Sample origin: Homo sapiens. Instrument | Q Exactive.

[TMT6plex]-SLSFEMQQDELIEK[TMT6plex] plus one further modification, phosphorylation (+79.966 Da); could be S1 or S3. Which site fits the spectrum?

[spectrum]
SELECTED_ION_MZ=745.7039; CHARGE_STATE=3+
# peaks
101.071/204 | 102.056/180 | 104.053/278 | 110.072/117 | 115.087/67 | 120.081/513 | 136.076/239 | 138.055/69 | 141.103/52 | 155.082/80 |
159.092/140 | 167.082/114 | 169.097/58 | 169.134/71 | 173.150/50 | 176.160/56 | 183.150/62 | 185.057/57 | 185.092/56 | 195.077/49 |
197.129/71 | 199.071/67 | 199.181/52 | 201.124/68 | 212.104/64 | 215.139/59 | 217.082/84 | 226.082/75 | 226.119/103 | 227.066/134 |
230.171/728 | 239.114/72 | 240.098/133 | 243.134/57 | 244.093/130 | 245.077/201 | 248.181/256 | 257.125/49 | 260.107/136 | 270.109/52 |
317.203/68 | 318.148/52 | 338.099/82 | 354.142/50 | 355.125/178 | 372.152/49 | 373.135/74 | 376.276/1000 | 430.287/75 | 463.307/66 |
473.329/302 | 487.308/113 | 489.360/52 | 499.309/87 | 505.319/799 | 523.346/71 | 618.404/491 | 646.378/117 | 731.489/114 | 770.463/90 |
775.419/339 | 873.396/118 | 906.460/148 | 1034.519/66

Modification site S3, peptide [TMT6plex]-SLS[Phospho]FEMQQDELIEK[TMT6plex]. Agreement with b_1 at 317.203 and b_2 at 430.287 is found for S3 but not for S1.

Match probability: 99%
Identified fragments:
ion	m/z
immonium Q	101.07
immonium E	102.06
immonium M	104.05
immonium F	120.08
internal-EL-CO	215.14
internal-DE-CO	217.08
internal-DE-H2O	227.07
whole tag	230.17
internal-EL	243.13
internal-QD	244.09
internal-DE	245.08
internal-QQ	257.13
internal-MQ	260.11
b_1	317.20
internal-QDE-H2O	355.13
internal-QQD	372.15
internal-QDE	373.14
y_1	376.28
b_2	430.29
y_2-H2O	487.31
b_3-H3PO4	499.31
y_2	505.32
y_3	618.40
b_4-H3PO4	646.38
y_4	731.49
b_5-H3PO4	775.42
b_5	873.40
b_6-H3PO4	906.46
b_7-H3PO4	1034.52